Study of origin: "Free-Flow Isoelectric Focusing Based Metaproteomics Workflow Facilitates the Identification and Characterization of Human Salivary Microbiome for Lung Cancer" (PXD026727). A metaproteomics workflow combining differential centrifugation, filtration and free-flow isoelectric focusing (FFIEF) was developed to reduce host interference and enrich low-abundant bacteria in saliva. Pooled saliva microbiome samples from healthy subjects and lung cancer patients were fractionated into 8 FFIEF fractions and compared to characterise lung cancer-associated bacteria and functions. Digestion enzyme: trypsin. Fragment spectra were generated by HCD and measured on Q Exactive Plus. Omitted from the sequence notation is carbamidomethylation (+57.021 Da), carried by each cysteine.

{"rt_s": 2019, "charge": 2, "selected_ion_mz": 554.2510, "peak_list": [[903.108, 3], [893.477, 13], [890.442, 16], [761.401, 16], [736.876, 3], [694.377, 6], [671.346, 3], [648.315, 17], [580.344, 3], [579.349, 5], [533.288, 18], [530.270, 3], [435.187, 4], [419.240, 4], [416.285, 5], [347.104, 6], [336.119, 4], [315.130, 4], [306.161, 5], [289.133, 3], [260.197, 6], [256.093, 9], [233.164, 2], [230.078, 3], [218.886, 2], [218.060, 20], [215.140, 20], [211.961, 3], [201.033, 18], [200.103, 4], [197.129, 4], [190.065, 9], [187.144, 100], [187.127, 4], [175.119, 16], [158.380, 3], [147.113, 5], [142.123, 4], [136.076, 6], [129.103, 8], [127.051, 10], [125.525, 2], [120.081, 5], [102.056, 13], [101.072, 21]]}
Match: GCELDNIMR
Est. probability: 99%
Competing matches: none
Modified residues: only the fixed ones; Molecular formula: C43H74N14O16S2; Share of listed intensity explained: 32%; Neutral mass: 1106.487 Da
Fragment annotation: y1 (175.119), y2 (306.161), y3 (419.240), y4 (533.288), y5 (648.315), y6 (761.401), y7 (890.442), b2 (218.060), b3 (347.104), y2-NH3 (289.133), a2 (190.065), immonium E (102.056)